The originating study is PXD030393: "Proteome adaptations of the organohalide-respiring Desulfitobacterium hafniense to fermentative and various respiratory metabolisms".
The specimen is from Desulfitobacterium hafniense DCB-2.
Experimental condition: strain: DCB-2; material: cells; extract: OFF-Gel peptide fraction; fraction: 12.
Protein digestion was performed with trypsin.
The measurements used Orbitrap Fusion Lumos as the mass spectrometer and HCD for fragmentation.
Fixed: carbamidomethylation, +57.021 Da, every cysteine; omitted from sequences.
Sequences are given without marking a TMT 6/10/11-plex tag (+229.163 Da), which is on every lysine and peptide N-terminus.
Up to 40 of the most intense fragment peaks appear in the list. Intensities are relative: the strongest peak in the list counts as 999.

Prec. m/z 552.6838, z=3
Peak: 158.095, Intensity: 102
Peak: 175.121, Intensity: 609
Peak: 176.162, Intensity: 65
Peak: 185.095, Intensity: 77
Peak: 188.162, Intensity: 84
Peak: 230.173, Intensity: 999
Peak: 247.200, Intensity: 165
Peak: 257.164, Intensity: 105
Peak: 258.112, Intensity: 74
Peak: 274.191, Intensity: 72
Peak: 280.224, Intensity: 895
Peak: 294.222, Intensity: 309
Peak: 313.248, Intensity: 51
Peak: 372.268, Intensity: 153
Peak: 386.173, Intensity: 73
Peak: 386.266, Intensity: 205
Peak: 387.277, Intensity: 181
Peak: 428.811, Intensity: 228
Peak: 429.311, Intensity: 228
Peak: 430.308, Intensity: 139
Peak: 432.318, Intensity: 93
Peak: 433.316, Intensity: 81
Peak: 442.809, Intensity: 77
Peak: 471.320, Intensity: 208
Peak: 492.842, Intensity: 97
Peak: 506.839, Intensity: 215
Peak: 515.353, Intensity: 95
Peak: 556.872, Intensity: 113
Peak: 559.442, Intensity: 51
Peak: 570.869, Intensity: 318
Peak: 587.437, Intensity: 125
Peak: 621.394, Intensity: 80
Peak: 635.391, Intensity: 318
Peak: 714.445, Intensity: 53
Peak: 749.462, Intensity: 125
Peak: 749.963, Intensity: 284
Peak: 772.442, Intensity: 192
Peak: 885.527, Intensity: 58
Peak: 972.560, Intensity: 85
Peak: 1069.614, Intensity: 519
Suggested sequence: KPSIGAQEIVR (99%)
Modified residues: only the fixed ones | Formula: C68[13C]8H132N18[15N]2O20 | Share of listed intensity explained: 62% | Bonds covered: 10 of 10 | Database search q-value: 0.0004 | Species: Desulfitobacterium hafniense | Neutral mass: 1655.030 Da
Identified fragments: 158.095 (y1-NH3), 175.121 (y1), 185.095 (int PS), 230.173 (whole tag), 257.164 (y2-NH3), 258.112 (int QE), 274.191 (y2), 294.222 (b1(2+)), 386.173 (int GAQE), 386.266 (b3(2+)), 387.277 (y3), 442.809 (b4(2+)), 471.320 (b5(2+)), 506.839 (b6(2+)), 559.442 (a1), 570.869 (b7(2+)), 587.437 (b1), 635.391 (b8(2+)), 772.442 (y7), 885.527 (y8), 972.560 (y9), 1069.614 (y10)